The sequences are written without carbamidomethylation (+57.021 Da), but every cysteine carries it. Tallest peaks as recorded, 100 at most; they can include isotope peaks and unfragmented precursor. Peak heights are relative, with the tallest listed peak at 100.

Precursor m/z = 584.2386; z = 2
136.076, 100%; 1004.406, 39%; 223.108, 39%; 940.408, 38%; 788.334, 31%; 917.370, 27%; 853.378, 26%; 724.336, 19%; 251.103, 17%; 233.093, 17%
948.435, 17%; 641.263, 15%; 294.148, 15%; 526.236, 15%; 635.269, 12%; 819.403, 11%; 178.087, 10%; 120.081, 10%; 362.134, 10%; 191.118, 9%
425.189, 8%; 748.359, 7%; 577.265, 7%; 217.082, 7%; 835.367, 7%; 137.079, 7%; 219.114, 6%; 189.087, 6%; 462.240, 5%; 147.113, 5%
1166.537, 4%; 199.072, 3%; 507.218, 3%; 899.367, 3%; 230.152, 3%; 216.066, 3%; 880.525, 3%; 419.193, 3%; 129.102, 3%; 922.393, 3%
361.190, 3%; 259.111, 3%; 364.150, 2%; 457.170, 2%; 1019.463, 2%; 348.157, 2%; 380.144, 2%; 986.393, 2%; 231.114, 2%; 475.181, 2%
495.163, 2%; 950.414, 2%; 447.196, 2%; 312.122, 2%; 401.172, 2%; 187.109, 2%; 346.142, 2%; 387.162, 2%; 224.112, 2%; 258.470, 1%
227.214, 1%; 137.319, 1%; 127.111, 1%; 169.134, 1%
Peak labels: 147.113: y1 +K, 294.148: y2 +M(+15.99), 425.189: y3 +M, 526.236: y4 +T, 641.263: y5 +D, 788.334: y6 +F, 917.370: y7 +E, 1004.406: y8 +S, 251.103: b2 +YS, 380.144: b3 +E, 129.102: y1-H2O, 230.152: y2-CH4SO, 361.190: y3-CH4SO, 462.240: y4-CH4SO, 577.265: y5-CH4SO, 724.336: y6-CH4SO, 853.378: y7-CH4SO, 899.367: y7-H2O, 940.408: y8-CH4SO, 986.393: y8-H2O, 233.093: b2-H2O, 362.134: b3-H2O, 223.108: a2, 189.087: SE-CO internal, 199.072: SE-H2O internal, 217.082: SE internal, 346.142: SEF-H2O internal, 364.150: SEF internal, 120.081: imm(F), 136.076: imm(Y), 137.079: imm(Y) iso1, 224.112: a2 iso1
Best match: YSEFDTMM(+15.99)K, 95%
Formula: C50H74N10O18S2
Calculated mass: 1166.4624 Da
Share of listed intensity explained: 79%
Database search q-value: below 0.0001

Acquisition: The study's record names Spodoptera frugiperda and Trichoplusia ni. Protein digestion was performed with trypsin. Processing: isotope clusters collapsed and converted to charge 1; other peaks left as measured.